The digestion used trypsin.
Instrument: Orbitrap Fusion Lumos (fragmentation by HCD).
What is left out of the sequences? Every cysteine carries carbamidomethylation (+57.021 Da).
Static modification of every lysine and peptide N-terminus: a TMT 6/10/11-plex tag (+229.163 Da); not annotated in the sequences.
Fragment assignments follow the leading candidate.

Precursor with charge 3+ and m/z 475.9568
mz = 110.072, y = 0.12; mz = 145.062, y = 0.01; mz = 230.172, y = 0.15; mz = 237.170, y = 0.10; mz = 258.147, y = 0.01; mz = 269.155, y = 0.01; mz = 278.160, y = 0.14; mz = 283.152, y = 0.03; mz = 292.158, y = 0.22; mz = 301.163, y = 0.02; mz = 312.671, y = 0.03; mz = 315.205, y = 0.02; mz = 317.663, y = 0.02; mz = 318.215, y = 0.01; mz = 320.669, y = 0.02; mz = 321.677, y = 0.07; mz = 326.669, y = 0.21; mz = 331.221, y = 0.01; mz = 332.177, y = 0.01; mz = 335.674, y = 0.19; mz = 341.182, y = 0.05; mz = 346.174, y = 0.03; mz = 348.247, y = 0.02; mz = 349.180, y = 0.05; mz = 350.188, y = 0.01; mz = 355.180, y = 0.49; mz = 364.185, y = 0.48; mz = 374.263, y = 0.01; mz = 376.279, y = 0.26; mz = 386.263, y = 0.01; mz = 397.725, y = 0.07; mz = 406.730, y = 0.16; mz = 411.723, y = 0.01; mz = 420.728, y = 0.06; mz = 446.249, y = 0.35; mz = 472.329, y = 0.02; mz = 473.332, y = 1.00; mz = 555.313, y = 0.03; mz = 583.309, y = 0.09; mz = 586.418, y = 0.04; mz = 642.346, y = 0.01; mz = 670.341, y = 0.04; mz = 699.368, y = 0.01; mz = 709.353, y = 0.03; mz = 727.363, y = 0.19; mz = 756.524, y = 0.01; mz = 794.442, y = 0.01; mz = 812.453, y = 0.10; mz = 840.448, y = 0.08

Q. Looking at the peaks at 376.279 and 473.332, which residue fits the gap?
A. The observed gap, 97.053, agrees with the residue mass of proline (P), 97.053.

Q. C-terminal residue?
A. Lysine, K.

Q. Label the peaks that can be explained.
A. 110.072 (immonium H); 145.062 (int. SG); 230.172 (tag ion); 237.170 (y2^2); 258.147 (int. SGL); 283.152 (b3-18^2); 292.158 (b3^2); 326.669 (b4-18^2); 331.221 (b1); 335.674 (b4^2); 355.180 (b5-18^2); 364.185 (b5^2); 376.279 (y1); 411.723 (b6-18^2); 420.728 (b6^2); 446.249 (b2); 473.332 (y2); 555.313 (a3); 583.309 (b3); 586.418 (y3); 642.346 (a4); 670.341 (b4); 699.368 (a5); 709.353 (b5-18); 727.363 (b5); 756.524 (y5); 812.453 (a6); 840.448 (b6)

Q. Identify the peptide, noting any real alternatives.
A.
- TDHSGLIPK	99%

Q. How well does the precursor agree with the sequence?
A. +6.5 ppm, based on a calculated m/z of 475.9537.